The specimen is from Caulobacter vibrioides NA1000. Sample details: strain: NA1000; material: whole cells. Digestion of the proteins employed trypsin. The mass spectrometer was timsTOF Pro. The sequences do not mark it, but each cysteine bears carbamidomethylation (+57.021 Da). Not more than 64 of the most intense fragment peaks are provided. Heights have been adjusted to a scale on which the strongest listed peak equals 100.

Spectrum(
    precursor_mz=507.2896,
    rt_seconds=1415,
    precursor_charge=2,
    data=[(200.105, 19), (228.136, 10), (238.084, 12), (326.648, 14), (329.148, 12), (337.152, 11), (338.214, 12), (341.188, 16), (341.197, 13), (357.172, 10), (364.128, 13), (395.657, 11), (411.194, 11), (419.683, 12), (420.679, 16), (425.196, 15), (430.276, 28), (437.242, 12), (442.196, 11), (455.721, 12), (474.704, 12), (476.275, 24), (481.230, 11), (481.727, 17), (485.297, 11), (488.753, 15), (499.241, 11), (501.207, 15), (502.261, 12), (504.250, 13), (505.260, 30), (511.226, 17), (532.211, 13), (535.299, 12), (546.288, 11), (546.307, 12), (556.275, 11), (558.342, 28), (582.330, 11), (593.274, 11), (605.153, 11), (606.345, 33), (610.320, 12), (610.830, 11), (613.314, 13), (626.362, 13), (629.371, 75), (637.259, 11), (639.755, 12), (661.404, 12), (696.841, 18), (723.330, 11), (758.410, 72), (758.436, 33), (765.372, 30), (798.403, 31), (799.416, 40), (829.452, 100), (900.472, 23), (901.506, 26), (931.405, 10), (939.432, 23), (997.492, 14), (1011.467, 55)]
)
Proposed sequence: LAAEAQAALR [99%]
PTMs: none; Calculated monoisotopic mass: 1012.5665 Da; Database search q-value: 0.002; Protein match: N-methylhydantoinase HyuB (CCNA_02454, A0A0H3C9T9); Protein positions: 510-519; Taxon: Caulobacter vibrioides; Precursor neutral mass: 1012.565 Da; Residues the ladder does not order: A7-R10
Assigned peaks:
430.276	y4
558.342	y5 +Q
629.371	y6 +A
758.410	y7 +E
829.452	y8 +A
900.472	y9 +A